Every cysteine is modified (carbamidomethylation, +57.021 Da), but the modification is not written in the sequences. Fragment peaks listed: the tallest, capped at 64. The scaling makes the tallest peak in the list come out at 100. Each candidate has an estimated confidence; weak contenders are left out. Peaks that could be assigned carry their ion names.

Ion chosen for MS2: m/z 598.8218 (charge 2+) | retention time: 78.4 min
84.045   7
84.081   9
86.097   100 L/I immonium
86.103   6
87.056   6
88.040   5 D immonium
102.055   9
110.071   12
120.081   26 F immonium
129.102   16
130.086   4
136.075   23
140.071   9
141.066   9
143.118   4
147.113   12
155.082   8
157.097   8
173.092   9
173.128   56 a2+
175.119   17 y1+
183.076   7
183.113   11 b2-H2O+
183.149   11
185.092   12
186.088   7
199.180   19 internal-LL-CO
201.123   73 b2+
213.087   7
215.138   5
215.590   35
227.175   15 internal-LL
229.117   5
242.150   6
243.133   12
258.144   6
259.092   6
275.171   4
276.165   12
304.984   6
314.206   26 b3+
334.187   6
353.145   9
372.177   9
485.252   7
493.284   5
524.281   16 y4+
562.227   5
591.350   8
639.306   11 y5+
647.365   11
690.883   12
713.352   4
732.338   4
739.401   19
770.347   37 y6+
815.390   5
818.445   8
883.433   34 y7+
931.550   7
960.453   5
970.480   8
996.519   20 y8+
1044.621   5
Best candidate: SLLLMDTTFR
Estimated probability: 0.99
Modified residues: none
Molecular formula: C53H89N13O16S
Calculated monoisotopic mass: 1195.6271 Da
Error: +1.6 ppm
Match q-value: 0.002
Residues the ladder does not order: S1-L2, T7-F9

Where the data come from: The peptides result from digestion with trypsin. Instrument used: Q Exactive HF-X. Fragmentation used: HCD.